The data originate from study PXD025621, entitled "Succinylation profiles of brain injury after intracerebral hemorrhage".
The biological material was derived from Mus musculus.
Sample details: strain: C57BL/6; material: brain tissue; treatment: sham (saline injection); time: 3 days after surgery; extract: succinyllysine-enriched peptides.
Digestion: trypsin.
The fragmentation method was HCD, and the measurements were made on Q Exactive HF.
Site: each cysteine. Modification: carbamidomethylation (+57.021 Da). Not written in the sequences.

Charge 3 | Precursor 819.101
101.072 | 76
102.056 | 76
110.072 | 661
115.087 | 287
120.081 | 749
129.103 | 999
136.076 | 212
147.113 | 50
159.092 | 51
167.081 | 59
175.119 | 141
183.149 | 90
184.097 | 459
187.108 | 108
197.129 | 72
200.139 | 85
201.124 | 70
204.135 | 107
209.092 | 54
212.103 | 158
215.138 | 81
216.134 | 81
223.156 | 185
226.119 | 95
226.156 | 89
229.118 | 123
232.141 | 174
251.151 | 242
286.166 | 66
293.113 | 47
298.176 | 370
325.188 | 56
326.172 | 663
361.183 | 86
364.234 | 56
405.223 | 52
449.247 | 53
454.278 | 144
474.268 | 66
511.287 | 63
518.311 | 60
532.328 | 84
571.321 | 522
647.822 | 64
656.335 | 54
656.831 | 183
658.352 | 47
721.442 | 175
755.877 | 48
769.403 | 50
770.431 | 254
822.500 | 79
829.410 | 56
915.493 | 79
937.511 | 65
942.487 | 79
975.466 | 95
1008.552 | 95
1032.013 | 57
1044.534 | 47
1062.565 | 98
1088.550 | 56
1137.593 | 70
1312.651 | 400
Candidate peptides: {"VPASK[+100.0160]AFTGFIVEADTPGIHIGK": "90%"}
Modified residues: succinylation on K5 | Monoisotopic mass: 2454.2795 Da | Matched intensity: 35% | Bond coverage: 8 of 22 | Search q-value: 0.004 | From protein: Medium-chain specific acyl-CoA dehydrogenase, mitochondrial (Acadm, P45952) | Residues: 213-235 | Residues whose order the peaks leave open: V1-P2, A3-V12, D15-T16, P17-I19, H20-I21
Annotated peaks: 129.103 (y(1)-H2O), 120.081 (Imm-F), 110.072 (Imm-H), 721.442 (y(7)), 454.278 (y(4)), 187.108 (y(2)-NH3), 204.135 (y(2)), 1008.552 (y(10)), 102.056 (Imm-E), 197.129 (b(2)), 1137.593 (y(11)), 937.511 (y(9)), 518.311 (int(PGIHI)), 364.234 (int(IHI)), 1088.550 (b(10)-H2O), 405.223 (int(PGIH)), 147.113 (y(1))